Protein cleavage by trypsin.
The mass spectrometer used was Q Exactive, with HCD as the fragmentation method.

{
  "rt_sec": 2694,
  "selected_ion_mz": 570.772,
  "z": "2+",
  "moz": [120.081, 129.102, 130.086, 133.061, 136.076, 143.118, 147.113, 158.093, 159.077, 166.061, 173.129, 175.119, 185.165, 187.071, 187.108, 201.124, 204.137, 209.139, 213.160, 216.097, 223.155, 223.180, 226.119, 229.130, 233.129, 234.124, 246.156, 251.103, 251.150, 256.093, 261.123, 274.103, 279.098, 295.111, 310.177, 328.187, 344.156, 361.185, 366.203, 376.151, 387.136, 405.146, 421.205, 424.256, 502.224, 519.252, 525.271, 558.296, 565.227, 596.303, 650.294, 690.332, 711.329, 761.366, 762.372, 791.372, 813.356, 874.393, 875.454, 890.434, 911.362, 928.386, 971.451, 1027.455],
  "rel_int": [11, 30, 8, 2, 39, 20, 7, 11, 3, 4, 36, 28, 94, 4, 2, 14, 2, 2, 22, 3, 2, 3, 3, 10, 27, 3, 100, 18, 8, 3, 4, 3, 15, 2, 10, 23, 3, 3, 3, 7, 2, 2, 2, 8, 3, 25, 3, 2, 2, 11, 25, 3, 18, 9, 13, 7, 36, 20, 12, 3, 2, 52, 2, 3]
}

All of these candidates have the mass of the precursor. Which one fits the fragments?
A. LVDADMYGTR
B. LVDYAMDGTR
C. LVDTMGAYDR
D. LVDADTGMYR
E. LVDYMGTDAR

LVDYMGTDAR, candidate E. Ion matches (b and y): 6 for A, 7 for B, 6 for C, 6 for D and 10 for E.

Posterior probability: 99%
Marked peaks:
| m/z | ion |
|---|---|
| 136.076 | imm Y |
| 158.093 | y1-NH3 |
| 159.077 | internal GT |
| 175.119 | y1 |
| 185.165 | a2 |
| 187.071 | internal DA |
| 213.160 | b2 |
| 229.130 | y2-NH3 |
| 246.156 | y2 |
| 251.103 | internal DY-CO |
| 256.093 | internal GTD-H2O |
| 274.103 | internal GTD |
| 279.098 | internal DY |
| 295.111 | internal YM |
| 310.177 | b3-H2O |
| 328.187 | b3 |
| 344.156 | y3-NH3 |
| 361.185 | y3 |
| 405.146 | internal MGTD |
| 502.224 | y5-NH3 |
| 519.252 | y5 |
| 650.294 | y6 |
| 813.356 | y7 |
| 911.362 | y8-NH3 |
| 928.386 | y8 |
| 1027.455 | y9 |